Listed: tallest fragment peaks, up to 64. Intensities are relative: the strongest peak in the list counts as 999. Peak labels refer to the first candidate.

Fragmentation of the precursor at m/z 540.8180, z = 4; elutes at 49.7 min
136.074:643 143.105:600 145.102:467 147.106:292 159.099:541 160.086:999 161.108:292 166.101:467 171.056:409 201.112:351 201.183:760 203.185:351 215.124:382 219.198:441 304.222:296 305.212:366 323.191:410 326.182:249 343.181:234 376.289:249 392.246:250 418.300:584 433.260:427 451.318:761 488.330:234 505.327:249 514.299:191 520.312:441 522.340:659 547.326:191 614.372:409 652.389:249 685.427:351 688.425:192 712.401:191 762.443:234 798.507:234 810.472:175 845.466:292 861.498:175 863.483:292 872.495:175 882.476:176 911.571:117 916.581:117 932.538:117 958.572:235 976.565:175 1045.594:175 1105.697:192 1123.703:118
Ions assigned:
m/z 451.318: y1 +K(itraq8)
m/z 614.372: y2 +Y
m/z 685.427: y3 +A
m/z 798.507: y4 +L
m/z 911.571: y5 +L
m/z 520.312: b2 +(itraq8)-QS
m/z 762.443: b4 +LE
m/z 863.483: b5 +T
m/z 976.565: b6 +I
m/z 845.466: b5-H2O
m/z 958.572: b6-H2O
m/z 136.074: imm Y
m/z 305.212: cleaved tag
Interpretation: (itraq8)-QSLETIC(cam)LLLAYK(itraq8)
Assignment confidence: 99%
Modified residues: an iTRAQ 8-plex tag on the N-terminus, carbamidomethylation on C7 and an iTRAQ 8-plex tag on K13
Formula: C84[13C]14H166N22[15N]2O27S
Calculated monoisotopic mass: 2159.2485 Da
Matched intensity: 26%
Bonds covered: 9 of 12

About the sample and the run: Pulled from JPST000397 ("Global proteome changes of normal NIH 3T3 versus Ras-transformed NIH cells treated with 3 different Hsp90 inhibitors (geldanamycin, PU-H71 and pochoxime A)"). The sample was obtained from Mus musculus. Conditions of this sample: material: cultured fibroblast cells; time: 24 h treatment; medium: DMEM with 10% fetal bovine serum; mixed in run: normal NIH-3T3 and Ras-transformed NIH-3T3 cells treated with vehicle (DMSO), geldanamycin, PU-H71 or pochoxime A. The protein sample was treated with trypsin for digestion. For these measurements the instrument was TripleTOF 5600.